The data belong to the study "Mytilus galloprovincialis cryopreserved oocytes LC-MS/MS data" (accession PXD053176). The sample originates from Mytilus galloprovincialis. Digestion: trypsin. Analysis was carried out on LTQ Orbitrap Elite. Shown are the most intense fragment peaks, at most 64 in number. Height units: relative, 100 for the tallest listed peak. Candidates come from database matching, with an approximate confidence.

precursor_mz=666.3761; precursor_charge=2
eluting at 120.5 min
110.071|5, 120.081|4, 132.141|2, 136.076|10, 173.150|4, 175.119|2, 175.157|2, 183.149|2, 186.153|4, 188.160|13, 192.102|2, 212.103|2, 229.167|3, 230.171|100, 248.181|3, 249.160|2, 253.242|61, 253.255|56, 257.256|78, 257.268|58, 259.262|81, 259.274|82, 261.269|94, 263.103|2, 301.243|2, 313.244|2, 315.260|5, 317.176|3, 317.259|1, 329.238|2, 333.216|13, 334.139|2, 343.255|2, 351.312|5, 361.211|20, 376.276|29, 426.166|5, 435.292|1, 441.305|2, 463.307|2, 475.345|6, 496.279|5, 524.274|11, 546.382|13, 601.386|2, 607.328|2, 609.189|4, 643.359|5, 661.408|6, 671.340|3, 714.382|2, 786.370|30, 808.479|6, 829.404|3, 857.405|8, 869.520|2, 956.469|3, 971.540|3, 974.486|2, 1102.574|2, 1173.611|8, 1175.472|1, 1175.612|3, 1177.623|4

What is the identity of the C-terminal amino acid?
It is lysine (K).

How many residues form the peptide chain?
7 residues.

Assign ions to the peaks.
| m/z | ion |
|---|---|
| 376.276 | y1 |
| 475.345 | y2 |
| 546.382 | y3 |
| 661.408 | y4 |
| 808.479 | y5 |
| 971.540 | y6 |
| 361.211 | b1 |
| 524.274 | b2 |
| 671.340 | b3 |
| 786.370 | b4 |
| 857.405 | b5 |
| 956.469 | b6 |
| 333.216 | a1 |
| 496.279 | a2 |
| 120.081 | imm F |
| 136.076 | imm Y |
| 230.171 | intact tag |

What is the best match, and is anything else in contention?
(tmt)-MYFDAVK(tmt) [0.99]

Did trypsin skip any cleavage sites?
No missed cleavages.